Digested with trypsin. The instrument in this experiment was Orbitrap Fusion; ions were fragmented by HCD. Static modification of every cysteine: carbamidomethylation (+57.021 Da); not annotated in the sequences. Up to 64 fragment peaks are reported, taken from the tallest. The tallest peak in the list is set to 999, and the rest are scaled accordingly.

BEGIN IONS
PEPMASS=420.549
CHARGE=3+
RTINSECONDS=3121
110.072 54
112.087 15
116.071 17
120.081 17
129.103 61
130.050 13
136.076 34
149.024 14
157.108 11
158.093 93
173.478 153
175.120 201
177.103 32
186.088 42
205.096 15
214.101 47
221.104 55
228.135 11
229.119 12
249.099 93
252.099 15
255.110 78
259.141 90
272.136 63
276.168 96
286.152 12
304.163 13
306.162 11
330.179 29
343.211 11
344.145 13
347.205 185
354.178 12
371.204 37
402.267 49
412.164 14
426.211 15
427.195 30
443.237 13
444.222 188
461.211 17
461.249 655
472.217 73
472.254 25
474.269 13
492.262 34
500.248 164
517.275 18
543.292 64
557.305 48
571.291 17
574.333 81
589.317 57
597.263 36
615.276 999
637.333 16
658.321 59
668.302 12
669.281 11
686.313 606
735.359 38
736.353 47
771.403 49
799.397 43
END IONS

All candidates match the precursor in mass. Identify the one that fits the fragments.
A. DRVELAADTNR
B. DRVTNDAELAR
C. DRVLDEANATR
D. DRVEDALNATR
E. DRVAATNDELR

D, that is, DRVEDALNATR. In terms of matched b and y ions, the counts are 4 for A, 4 for B, 7 for C, 11 for D and 3 for E.

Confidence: secure
Annotation:
175.120 → y_1
276.168 → y_2
347.205 → y_3
461.249 → y_4
574.333 → y_5
272.136 → b_2
371.204 → b_3
500.248 → b_4
615.276 → b_5
686.313 → b_6
799.397 → b_7
157.108 → y_1-H2O
158.093 → y_1-NH3
259.141 → y_2-NH3
330.179 → y_3-NH3
443.237 → y_4-H2O
444.222 → y_4-NH3
557.305 → y_5-NH3
255.110 → b_2-NH3
354.178 → b_3-NH3
177.103 → b_3-H2O 2+
597.263 → b_5-H2O
668.302 → b_6-H2O
669.281 → b_6-NH3
343.211 → a_3
472.254 → a_4
658.321 → a_6
771.403 → a_7
186.088 → int NA
228.135 → int LN
229.119 → int VE
344.145 → int VED
112.087 → imm R-NH3